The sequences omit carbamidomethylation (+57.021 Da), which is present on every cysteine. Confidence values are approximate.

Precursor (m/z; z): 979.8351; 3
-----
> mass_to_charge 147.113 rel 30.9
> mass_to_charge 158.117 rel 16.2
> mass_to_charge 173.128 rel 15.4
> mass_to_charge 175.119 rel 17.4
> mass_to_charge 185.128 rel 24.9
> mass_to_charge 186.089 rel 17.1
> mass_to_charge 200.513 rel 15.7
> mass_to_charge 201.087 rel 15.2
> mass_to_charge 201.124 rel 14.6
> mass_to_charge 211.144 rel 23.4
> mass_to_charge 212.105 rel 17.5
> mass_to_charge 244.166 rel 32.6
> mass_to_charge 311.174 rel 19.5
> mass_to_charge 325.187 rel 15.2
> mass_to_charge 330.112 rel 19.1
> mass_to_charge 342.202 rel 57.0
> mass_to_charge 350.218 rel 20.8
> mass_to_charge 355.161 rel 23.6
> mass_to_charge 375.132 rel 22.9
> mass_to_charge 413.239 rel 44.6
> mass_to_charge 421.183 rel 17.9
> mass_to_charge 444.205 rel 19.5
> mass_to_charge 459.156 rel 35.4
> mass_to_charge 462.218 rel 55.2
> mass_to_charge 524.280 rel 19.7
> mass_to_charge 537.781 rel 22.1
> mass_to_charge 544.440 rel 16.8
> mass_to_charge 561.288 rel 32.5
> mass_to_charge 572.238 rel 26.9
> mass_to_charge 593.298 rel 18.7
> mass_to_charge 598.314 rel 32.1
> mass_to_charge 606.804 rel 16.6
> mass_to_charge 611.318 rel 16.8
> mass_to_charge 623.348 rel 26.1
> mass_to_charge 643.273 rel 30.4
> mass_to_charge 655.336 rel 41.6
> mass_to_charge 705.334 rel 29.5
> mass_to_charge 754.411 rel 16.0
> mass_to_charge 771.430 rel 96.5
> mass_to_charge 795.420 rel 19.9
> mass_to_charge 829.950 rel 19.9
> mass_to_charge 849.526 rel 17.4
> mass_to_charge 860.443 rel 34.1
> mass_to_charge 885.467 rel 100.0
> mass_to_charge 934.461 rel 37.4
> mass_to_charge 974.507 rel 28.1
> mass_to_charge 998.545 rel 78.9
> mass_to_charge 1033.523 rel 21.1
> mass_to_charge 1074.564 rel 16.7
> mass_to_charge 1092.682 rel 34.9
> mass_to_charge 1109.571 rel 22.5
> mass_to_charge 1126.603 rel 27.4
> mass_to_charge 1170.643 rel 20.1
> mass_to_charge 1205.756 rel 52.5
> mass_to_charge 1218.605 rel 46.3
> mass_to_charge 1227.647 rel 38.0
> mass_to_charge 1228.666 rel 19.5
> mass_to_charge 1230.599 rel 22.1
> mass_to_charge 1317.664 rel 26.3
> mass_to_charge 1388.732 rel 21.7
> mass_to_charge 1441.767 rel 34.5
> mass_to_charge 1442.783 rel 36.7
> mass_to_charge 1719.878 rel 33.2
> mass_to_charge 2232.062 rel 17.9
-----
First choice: LLM(+15.99)SDGLNTLSSFMLATQLNPLVEGEK
Probability correct: 0.85
Modifications: oxidation on M3
Elemental formula: C128H213N31O43S2
Calculated monoisotopic mass: 2936.4875 Da
Error: -1.4 ppm
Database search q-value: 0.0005
Protein's organism: Cricetulus griseus
Measured neutral mass: 2936.483 Da
Stretches of unproven order: L1-L10, S11-A16, P21-L22, E24-E26
Marked peaks:
-----
> mass_to_charge 147.113 rel 30.9 annotation y(1)+
> mass_to_charge 158.117 rel 16.2 annotation n/a
> mass_to_charge 173.128 rel 15.4 annotation n/a
> mass_to_charge 175.119 rel 17.4 annotation n/a
> mass_to_charge 185.128 rel 24.9 annotation n/a
> mass_to_charge 186.089 rel 17.1 annotation n/a
> mass_to_charge 200.513 rel 15.7 annotation n/a
> mass_to_charge 201.087 rel 15.2 annotation n/a
> mass_to_charge 201.124 rel 14.6 annotation n/a
> mass_to_charge 211.144 rel 23.4 annotation n/a
> mass_to_charge 212.105 rel 17.5 annotation n/a
> mass_to_charge 244.166 rel 32.6 annotation n/a
> mass_to_charge 311.174 rel 19.5 annotation n/a
> mass_to_charge 325.187 rel 15.2 annotation LNP internal
> mass_to_charge 330.112 rel 19.1 annotation n/a
> mass_to_charge 342.202 rel 57.0 annotation LVE internal
> mass_to_charge 350.218 rel 20.8 annotation n/a
> mass_to_charge 355.161 rel 23.6 annotation n/a
> mass_to_charge 375.132 rel 22.9 annotation n/a
> mass_to_charge 413.239 rel 44.6 annotation n/a
> mass_to_charge 421.183 rel 17.9 annotation n/a
> mass_to_charge 444.205 rel 19.5 annotation y(4)-H2O+
> mass_to_charge 459.156 rel 35.4 annotation n/a
> mass_to_charge 462.218 rel 55.2 annotation y(4)+
> mass_to_charge 524.280 rel 19.7 annotation n/a
> mass_to_charge 537.781 rel 22.1 annotation n/a
> mass_to_charge 544.440 rel 16.8 annotation n/a
> mass_to_charge 561.288 rel 32.5 annotation y(5)+
> mass_to_charge 572.238 rel 26.9 annotation n/a
> mass_to_charge 593.298 rel 18.7 annotation n/a
> mass_to_charge 598.314 rel 32.1 annotation n/a
> mass_to_charge 606.804 rel 16.6 annotation n/a
> mass_to_charge 611.318 rel 16.8 annotation n/a
> mass_to_charge 623.348 rel 26.1 annotation n/a
> mass_to_charge 643.273 rel 30.4 annotation n/a
> mass_to_charge 655.336 rel 41.6 annotation n/a
> mass_to_charge 705.334 rel 29.5 annotation n/a
> mass_to_charge 754.411 rel 16.0 annotation y(7)-NH3+
> mass_to_charge 771.430 rel 96.5 annotation y(7)+
> mass_to_charge 795.420 rel 19.9 annotation n/a
> mass_to_charge 829.950 rel 19.9 annotation n/a
> mass_to_charge 849.526 rel 17.4 annotation n/a
> mass_to_charge 860.443 rel 34.1 annotation n/a
> mass_to_charge 885.467 rel 100.0 annotation y(8)+
> mass_to_charge 934.461 rel 37.4 annotation n/a
> mass_to_charge 974.507 rel 28.1 annotation n/a
> mass_to_charge 998.545 rel 78.9 annotation y(9)+
> mass_to_charge 1033.523 rel 21.1 annotation n/a
> mass_to_charge 1074.564 rel 16.7 annotation b(10)+
> mass_to_charge 1092.682 rel 34.9 annotation n/a
> mass_to_charge 1109.571 rel 22.5 annotation y(10)-NH3+
> mass_to_charge 1126.603 rel 27.4 annotation y(10)+
> mass_to_charge 1170.643 rel 20.1 annotation n/a
> mass_to_charge 1205.756 rel 52.5 annotation n/a
> mass_to_charge 1218.605 rel 46.3 annotation n/a
> mass_to_charge 1227.647 rel 38.0 annotation y(11)+
> mass_to_charge 1228.666 rel 19.5 annotation n/a
> mass_to_charge 1230.599 rel 22.1 annotation b(12)-H2O+
> mass_to_charge 1317.664 rel 26.3 annotation n/a
> mass_to_charge 1388.732 rel 21.7 annotation n/a
> mass_to_charge 1441.767 rel 34.5 annotation n/a
> mass_to_charge 1442.783 rel 36.7 annotation n/a
> mass_to_charge 1719.878 rel 33.2 annotation n/a
> mass_to_charge 2232.062 rel 17.9 annotation n/a
-----

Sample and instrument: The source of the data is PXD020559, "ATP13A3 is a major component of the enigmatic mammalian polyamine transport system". The origin of the sample is Cricetulus griseus. The sample: strain: CHO cells; material: cells; extract: membrane fraction. Protease for the digest: trypsin. Measured on Q Exactive HF. Processing: isotope clusters collapsed and converted to charge 1; other peaks left as measured.